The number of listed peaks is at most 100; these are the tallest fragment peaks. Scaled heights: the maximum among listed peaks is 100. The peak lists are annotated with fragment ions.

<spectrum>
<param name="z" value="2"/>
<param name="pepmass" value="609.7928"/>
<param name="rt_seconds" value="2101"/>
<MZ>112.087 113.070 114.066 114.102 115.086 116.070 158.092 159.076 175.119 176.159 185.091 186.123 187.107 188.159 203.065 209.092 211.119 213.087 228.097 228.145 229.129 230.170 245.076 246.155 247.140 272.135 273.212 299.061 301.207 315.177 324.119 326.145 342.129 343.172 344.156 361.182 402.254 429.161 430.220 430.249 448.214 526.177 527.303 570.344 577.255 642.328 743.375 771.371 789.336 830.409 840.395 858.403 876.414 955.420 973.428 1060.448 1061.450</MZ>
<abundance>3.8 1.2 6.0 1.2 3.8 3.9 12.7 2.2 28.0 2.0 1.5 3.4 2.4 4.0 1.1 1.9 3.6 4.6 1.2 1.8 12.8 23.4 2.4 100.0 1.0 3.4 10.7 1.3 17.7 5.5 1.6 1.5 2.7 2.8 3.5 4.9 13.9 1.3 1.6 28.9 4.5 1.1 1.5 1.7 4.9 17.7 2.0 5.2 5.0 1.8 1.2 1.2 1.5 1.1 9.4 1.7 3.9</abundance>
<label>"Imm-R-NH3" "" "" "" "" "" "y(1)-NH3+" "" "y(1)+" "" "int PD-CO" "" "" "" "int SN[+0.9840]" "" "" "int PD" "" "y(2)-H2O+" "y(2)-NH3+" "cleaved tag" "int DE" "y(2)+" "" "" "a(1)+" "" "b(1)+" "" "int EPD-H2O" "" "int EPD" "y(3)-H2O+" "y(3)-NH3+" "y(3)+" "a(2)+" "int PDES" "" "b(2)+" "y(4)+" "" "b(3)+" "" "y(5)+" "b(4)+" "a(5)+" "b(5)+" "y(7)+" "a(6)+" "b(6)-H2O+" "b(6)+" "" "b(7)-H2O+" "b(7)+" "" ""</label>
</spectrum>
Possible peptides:
- [+229.1629]-AEPDESN[+0.9840]AR | 99%
Chemical formula: C46[13C]4H80N13[15N]O21
Calculated monoisotopic mass: 1217.5727 Da
Mass error: -1.4 ppm
Matched intensity: 85%
Bonds covered: 8 of 8
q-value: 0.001

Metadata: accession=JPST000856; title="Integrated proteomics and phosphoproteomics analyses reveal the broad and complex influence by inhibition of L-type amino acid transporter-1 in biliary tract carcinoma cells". The origin of the sample is Homo sapiens. Sample conditions: strain: KKU-213; material: biliary tract cancer cells; extract: whole proteome. Protease used: trypsin. The measurements were made on Q Exactive.